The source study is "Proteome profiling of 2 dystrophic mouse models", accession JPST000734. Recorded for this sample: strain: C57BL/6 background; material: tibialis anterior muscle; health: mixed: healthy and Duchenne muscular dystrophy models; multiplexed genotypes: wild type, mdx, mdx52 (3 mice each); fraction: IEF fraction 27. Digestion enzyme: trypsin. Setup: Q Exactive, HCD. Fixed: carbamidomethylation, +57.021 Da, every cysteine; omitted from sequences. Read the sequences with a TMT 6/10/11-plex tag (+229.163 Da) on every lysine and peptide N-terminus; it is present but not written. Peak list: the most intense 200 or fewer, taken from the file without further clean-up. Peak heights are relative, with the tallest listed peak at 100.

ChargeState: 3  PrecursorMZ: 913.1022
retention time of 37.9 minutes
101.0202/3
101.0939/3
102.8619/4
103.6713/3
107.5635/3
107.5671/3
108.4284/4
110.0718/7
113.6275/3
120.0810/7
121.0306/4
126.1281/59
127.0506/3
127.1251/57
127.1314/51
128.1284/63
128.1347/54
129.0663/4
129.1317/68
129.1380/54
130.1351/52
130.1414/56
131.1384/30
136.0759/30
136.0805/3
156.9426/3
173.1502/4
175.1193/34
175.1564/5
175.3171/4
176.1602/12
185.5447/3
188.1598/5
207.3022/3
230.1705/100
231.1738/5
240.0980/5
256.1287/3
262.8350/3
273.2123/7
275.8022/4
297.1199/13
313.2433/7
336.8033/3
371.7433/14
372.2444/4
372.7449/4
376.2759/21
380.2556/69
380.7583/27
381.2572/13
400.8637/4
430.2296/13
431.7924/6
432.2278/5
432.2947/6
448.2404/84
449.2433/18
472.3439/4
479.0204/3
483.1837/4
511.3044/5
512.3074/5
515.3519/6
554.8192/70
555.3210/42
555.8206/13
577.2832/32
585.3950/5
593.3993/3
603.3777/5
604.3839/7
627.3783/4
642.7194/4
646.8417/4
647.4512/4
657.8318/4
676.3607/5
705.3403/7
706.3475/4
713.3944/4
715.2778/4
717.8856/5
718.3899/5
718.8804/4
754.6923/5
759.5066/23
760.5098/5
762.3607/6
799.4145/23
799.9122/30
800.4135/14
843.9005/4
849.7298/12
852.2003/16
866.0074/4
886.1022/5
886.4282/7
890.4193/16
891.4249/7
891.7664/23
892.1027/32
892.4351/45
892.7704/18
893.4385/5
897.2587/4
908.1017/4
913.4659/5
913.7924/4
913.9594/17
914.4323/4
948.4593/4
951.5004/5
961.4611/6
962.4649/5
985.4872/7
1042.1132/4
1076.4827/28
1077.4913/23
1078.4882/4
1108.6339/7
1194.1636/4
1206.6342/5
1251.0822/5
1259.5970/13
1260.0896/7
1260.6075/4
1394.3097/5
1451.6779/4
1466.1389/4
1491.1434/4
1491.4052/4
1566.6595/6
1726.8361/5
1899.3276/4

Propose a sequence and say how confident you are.
W[Dioxidation]EQGQADYM[Oxidation]GADSFDNIKR
Estimated confidence: 0.90
Close rivals: n/a

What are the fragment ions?
y1 175.1193, y4 759.5066, y4^2 380.2556, y6^2 511.3044, y7 1108.6339, y7^2 554.8192, y10^2 676.3607, b1 448.2404, b2 577.2832, b3 705.3403, b4 762.3607, b5 890.4193, b6 961.4611, b7 1076.4827, y2-17 515.3519, y4-17^2 371.7433, y8-17 1206.6342, precursor-64^3 891.7664, internal GA 129.0663, internal NIK 585.3950, imm. F 120.0810, imm. Y 136.0759, cleaved tag 230.1705, reporter 126.1281, reporter 127.1251, reporter 127.1314, reporter 128.1284, reporter 128.1347, reporter 129.1317, reporter 129.1380, reporter 130.1351, reporter 130.1414, reporter 131.1384, cleaved tag iso1 231.1738, y4-17^2 iso1 372.2444, y4-17^2 iso2 372.7449, y4^2 iso1 380.7583, y4^2 iso2 381.2572, b1 iso1 449.2433, y7^2 iso1 555.3210, y7^2 iso2 555.8206, b3 iso1 706.3475, y4 iso1 760.5098, b5 iso1 891.4249, precursor-64^3 iso1 892.1027, precursor-64^3 iso2 892.4351, precursor-64^3 iso3 892.7704, b6 iso1 962.4649, b7 iso1 1077.4913, b7 iso2 1078.4882